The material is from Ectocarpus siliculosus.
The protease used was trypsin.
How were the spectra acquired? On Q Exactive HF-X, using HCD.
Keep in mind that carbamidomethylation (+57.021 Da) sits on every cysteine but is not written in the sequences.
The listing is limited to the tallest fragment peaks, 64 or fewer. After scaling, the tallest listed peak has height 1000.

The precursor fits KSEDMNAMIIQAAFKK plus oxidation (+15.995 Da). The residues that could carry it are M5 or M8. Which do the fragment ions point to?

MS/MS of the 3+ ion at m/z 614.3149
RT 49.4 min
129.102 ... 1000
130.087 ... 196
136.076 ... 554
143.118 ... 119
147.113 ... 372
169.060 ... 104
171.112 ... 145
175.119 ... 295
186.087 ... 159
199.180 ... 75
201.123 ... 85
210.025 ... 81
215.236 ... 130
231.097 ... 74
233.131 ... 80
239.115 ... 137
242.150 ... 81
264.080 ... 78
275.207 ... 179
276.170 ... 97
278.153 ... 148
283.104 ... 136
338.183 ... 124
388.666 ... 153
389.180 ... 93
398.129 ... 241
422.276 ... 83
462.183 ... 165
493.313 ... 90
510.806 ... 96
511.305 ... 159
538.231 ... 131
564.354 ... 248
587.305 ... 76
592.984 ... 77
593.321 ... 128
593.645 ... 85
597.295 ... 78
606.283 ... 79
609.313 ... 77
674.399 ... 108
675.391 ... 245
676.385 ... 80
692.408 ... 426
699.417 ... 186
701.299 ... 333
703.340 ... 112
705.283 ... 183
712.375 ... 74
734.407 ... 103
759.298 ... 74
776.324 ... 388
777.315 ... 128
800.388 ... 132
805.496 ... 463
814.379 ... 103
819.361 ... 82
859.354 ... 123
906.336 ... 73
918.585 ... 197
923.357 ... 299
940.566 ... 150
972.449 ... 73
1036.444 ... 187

The site of modification is M8; the peptide is KSEDMNAM(+15.99)IIQAAFKK. The site that agrees with b7²⁺ at 388.666, b6 at 705.283 and b7 at 776.324 is M8 and not M5.

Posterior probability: 0.99
Peak assignments: {"129.102": "y1-H2O", "130.087": "y1-NH3", "147.113": "y1", "275.207": "y2", "388.666": "b7²⁺", "422.276": "y3", "462.183": "b8²⁺", "493.313": "y4", "564.354": "y5", "592.984": "precursor-CH4SO³⁺", "593.321": "precursor-CH4SO³⁺ iso1", "692.408": "y6", "705.283": "b6", "759.298": "b7-NH3", "776.324": "b7", "805.496": "y7", "906.336": "b8-NH3", "918.585": "y8", "923.357": "b8", "972.449": "b9-CH4SO", "1036.444": "b9"}